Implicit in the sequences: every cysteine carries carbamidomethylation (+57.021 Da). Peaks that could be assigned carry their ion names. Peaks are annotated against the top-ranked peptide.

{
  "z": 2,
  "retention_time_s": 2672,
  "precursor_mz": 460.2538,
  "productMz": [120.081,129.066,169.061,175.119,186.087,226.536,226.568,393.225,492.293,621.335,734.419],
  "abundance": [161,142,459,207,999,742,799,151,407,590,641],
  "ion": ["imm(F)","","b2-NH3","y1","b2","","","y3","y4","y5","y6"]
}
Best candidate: GQIEVAFR - 0.99
Modifications: none | Calculated mass: 918.4923 Da | Precursor mass error: +0.8 ppm | Share of listed intensity explained: 68% | Neutral mass: 918.493 Da

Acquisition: The sample was digested using trypsin. Acquired on Orbitrap Exploris 480.